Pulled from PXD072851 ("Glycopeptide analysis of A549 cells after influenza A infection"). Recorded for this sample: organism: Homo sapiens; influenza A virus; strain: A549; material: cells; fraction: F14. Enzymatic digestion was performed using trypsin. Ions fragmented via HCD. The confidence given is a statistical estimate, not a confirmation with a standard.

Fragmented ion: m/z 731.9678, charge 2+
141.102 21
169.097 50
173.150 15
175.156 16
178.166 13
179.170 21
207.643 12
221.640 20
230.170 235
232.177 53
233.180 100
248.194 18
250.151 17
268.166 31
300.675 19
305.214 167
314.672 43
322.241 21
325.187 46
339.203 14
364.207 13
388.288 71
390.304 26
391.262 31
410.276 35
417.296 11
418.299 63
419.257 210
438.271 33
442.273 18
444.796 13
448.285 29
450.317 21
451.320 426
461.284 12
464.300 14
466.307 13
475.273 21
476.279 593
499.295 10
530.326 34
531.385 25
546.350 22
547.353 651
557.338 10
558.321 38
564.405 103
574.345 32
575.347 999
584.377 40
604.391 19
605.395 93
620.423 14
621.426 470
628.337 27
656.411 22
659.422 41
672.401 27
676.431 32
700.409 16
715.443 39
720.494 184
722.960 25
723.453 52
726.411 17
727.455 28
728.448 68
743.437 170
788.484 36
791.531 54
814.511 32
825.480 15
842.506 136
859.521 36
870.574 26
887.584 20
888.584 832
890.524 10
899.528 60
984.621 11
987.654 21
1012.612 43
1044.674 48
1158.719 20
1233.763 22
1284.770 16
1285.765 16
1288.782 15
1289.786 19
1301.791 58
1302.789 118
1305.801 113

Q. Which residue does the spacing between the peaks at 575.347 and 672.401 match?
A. A residue mass of 97.053, that of proline (P), matches the observed gap of 97.054.

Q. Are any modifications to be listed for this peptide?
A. Modified: yes (a TMTpro tag on the N-terminus and a TMTpro tag on K9).

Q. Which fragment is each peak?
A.
- internal PA-CO, 141.102
- internal PA, 169.097
- internal VPA, 268.166
- tag ion, 305.214
- internal GVPA, 325.187
- a1, 391.262
- b1, 419.257
- internal PAVGL, 438.271
- y6++, 444.796
- a2, 448.285
- y1, 451.320
- b2, 476.279
- a3, 547.353
- b3-H2O, 557.338
- b3-NH3, 558.321
- y2, 564.405
- b3, 575.347
- y3, 621.426
- b4, 672.401
- a5, 715.443
- y4, 720.494
- precursor-H2O++, 722.960
- precursor-NH3++, 723.453
- b5-NH3, 726.411
- b5, 743.437
- y5, 791.531
- a6, 814.511
- b6-NH3, 825.480
- b6, 842.506
- y6, 888.584
- b7, 899.528
- a8, 984.621
- y7, 987.654
- b8, 1012.612
- y8, 1044.674

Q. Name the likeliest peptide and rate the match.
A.
  [TMTpro]-NGVPAVGLK[TMTpro] (prob. 0.99)

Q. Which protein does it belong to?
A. Coatomer subunit alpha (COPA, P53621, Homo sapiens), residues 994 to 1002.